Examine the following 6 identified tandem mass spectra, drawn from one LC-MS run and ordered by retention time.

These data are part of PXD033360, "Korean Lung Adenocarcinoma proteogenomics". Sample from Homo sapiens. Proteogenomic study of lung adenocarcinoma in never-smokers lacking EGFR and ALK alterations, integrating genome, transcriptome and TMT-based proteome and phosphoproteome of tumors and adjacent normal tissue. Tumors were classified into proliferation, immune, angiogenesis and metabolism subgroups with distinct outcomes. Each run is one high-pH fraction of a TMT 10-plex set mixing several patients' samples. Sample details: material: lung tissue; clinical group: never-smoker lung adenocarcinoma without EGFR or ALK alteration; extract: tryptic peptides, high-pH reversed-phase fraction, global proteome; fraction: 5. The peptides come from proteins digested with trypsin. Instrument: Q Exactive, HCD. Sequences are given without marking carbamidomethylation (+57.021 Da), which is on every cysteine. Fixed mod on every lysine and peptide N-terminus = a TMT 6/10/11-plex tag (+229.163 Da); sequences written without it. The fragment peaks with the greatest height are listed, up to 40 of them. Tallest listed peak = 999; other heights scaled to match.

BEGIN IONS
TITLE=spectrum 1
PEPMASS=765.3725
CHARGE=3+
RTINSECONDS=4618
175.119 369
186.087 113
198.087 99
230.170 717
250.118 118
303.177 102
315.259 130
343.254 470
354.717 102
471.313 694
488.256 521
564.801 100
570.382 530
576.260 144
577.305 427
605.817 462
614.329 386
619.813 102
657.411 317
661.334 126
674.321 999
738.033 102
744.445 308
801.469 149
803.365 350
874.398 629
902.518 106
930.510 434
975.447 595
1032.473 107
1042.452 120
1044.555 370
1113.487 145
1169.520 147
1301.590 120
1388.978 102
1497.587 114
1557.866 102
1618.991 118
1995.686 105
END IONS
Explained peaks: y1 = 175.12; y2 = 303.18; y4 = 488.26; y6 = 674.32; y7 = 803.37; y8 = 874.40; y9 = 975.45; y10 = 1032.47; b1 = 343.25; b2 = 471.31; b3 = 570.38; b4 = 657.41; b5 = 744.45; b6 = 801.47; b7 = 930.51; b8 = 1044.56; a1 = 315.26; a7 = 902.52; internal-GQ = 186.09; cleaved tag = 230.17
Suggested sequence: IQVSSGENM[Oxidation]AGTAEGEGQQR
Match confidence: strong
Theoretical neutral mass: 2293.0807 Da
Share of listed intensity explained: 71%

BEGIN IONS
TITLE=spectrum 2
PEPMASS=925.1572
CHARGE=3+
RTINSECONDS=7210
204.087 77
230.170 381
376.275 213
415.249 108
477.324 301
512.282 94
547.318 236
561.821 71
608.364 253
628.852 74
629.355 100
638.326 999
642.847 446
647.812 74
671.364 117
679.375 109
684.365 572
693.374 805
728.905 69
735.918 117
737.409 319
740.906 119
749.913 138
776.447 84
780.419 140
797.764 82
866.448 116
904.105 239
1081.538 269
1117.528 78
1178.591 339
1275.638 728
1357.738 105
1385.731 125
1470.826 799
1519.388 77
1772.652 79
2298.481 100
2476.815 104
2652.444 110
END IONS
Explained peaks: y1 = 376.28; y2 = 477.32; y3 = 608.36; y4 = 737.41; y5 = 866.45; y7 = 1081.54; y8 = 1178.59; y9 = 1275.64; y9(2+) = 638.33; b2 = 415.25; b9(2+) = 642.85; b10 = 1385.73; b10(2+) = 693.37; b11(2+) = 749.91; b5-NH3 = 780.42; b10-H2O(2+) = 684.37; b11-H2O(2+) = 740.91; a10 = 1357.74; cleaved tag = 230.17
Suggested sequence: GQPREPQVYTLPPSQEEMTK
Match confidence: very strong
Theoretical neutral mass: 2772.4522 Da
Share of listed intensity explained: 69%

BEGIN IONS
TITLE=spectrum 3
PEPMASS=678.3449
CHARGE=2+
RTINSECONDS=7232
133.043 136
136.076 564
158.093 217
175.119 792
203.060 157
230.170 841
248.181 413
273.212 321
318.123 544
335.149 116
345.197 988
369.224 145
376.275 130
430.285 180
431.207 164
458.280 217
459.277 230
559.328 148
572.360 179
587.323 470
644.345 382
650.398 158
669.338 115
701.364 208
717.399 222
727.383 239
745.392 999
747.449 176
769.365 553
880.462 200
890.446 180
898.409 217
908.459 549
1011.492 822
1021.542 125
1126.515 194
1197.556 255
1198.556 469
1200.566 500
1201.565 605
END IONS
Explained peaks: y1 = 175.12; y2 = 335.15; y6 = 769.37; y7 = 898.41; y8 = 1011.49; b1 = 345.20; b2 = 458.28; b3 = 587.32; b4 = 644.35; b5 = 745.39; b6 = 908.46; b7 = 1021.54; y1-NH3 = 158.09; y2-NH3 = 318.12; y3-NH3 = 431.21; b5-H2O = 727.38; b6-H2O = 890.45; a2 = 430.29; a3 = 559.33; a5 = 717.40; a6 = 880.46; parent-H2O(2+) = 669.34; immonium C(cam) = 133.04; immonium Y = 136.08; cleaved tag = 230.17
Suggested sequence: DLEGTYLCR
Match confidence: very strong
Theoretical neutral mass: 1354.6754 Da
Share of listed intensity explained: 71%

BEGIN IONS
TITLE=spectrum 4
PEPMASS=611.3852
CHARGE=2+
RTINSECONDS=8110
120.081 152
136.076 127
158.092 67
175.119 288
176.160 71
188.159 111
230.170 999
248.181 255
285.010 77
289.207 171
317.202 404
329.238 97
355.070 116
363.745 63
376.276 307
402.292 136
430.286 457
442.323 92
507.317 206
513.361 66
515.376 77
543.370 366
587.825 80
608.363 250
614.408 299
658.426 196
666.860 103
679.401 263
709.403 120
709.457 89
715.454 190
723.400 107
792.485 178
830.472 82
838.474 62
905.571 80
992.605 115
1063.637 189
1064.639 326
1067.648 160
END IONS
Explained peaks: y1 = 376.28; y2 = 507.32; y3 = 608.36; y4 = 679.40; y5 = 792.49; y6 = 905.57; b1 = 317.20; b2 = 430.29; b3 = 543.37; b4 = 614.41; b5 = 715.45; a1 = 289.21; a2 = 402.29; a3 = 515.38; cleaved tag = 230.17
Suggested sequence: SLLATMK
Match confidence: very strong
Theoretical neutral mass: 1220.7568 Da
Share of listed intensity explained: 58%

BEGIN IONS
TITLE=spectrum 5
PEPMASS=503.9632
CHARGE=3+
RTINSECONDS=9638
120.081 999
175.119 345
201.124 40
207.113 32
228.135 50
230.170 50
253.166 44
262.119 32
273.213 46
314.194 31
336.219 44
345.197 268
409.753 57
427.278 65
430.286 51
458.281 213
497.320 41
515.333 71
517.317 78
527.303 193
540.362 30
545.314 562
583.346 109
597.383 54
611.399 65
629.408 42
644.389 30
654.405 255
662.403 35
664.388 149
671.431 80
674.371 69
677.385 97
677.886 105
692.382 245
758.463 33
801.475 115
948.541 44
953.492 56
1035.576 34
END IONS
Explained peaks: y1 = 175.12; y6 = 671.43; y6(2+) = 336.22; y7(2+) = 409.75; y10(2+) = 583.35; b1 = 345.20; b2 = 458.28; b3 = 545.31; b4 = 692.38; b7 = 953.49; y2-NH3 = 314.19; y3-NH3 = 427.28; y4-NH3 = 540.36; y5-NH3 = 597.38; y6-NH3 = 654.41; y7-NH3 = 801.48; y8-NH3 = 948.54; y9-NH3 = 1035.58; b3-H2O = 527.30; b4-H2O = 674.37; a2 = 430.29; a3 = 517.32; a4 = 664.39; internal-LS = 201.12; internal-GGL = 228.14; internal-FGG = 262.12; immonium F = 120.08; cleaved tag = 230.17
Suggested sequence: DLSFFGGLLRR
Match confidence: very strong
Theoretical neutral mass: 1508.8666 Da
Share of listed intensity explained: 87%

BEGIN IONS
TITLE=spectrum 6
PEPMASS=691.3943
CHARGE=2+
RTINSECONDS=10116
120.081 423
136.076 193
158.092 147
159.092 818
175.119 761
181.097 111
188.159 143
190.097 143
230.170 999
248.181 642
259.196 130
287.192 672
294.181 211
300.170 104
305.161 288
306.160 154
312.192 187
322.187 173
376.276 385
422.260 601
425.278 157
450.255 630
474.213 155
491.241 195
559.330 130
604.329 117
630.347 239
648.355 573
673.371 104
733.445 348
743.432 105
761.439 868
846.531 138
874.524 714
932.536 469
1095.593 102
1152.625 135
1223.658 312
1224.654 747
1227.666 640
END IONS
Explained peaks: y1 = 175.12; y2 = 322.19; y7 = 932.54; y8 = 1095.59; b1 = 287.19; b2 = 450.26; b4 = 648.36; b5 = 761.44; b6 = 874.52; y1-NH3 = 158.09; y2-NH3 = 305.16; y3-NH3 = 491.24; y4-NH3 = 604.33; b4-H2O = 630.35; b5-H2O = 743.43; a1 = 259.20; a2 = 422.26; a5 = 733.45; a6 = 846.53; internal-PTL-H2O = 294.18; internal-LW = 300.17; internal-PTL = 312.19; internal-PTLL = 425.28; immonium F = 120.08; immonium Y = 136.08; immonium W = 159.09; cleaved tag = 230.17
Suggested sequence: GYPTLLWFR
Match confidence: very strong
Theoretical neutral mass: 1380.7757 Da
Share of listed intensity explained: 73%